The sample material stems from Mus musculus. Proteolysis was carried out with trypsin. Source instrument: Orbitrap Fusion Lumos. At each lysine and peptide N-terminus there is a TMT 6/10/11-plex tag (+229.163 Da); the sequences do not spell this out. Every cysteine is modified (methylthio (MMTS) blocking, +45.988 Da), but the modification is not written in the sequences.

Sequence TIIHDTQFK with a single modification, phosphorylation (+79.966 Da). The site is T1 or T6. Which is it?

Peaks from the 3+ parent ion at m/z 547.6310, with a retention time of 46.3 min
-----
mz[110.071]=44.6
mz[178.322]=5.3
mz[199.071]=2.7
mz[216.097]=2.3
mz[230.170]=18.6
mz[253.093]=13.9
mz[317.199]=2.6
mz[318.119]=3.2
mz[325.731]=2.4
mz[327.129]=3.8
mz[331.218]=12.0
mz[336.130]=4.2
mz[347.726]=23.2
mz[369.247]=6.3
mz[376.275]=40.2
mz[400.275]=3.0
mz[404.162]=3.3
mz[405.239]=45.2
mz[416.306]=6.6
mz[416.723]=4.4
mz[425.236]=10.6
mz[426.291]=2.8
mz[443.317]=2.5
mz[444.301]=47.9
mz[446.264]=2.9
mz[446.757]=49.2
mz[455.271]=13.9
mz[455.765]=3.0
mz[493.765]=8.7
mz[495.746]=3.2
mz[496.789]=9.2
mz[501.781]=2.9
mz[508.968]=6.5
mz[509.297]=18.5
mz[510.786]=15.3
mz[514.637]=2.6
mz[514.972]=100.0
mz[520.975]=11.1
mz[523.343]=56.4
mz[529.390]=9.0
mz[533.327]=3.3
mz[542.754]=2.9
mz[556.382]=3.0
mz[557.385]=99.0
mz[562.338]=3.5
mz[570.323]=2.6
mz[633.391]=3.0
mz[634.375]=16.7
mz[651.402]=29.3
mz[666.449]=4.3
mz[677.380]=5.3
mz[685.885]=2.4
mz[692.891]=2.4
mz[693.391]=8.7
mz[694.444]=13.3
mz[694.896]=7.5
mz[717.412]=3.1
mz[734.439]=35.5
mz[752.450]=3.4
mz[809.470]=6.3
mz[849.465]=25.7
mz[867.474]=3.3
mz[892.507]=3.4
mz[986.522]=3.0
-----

The site is T6, and the peptide is written TIIHDT[Phospho]QFK. The ion evidence from b(5)++ at 405.239, b(2) at 444.301 and b(3) at 557.385 matches a modified T6 and not a modification on T1.

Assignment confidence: 0.99
Assignments: y(1) +K 376.275 | y(2) +F 523.343 | y(3) +Q 651.402 | y(6)++ +HDT[Phospho] 542.754 | b(1) +T 331.218 | b(2) +I 444.301 | b(3) +I 557.385 | b(4) +H 694.444 | b(4)++ 347.726 | b(5) +D 809.470 | b(5)++ 405.239 | b(6)++ +T[Phospho] 495.746 | y(3)-H2O 633.391 | y(3)-NH3 634.375 | y(4)-H3PO4 734.439 | y(5)-H3PO4 849.465 | y(5)-H3PO4++ 425.236 | y(6)-H3PO4 986.522 | y(6)-H3PO4++ 493.765 | b(2)-H2O 426.291 | b(6)-H3PO4 892.507 | b(6)-H3PO4++ 446.757 | b(7)-H3PO4++ 510.786 | a(2) 416.306 | a(3) 529.390 | a(4) 666.449 | p-H3PO4+++ 514.972 | HD internal 253.093 | immonium H 110.071 | whole tag 230.170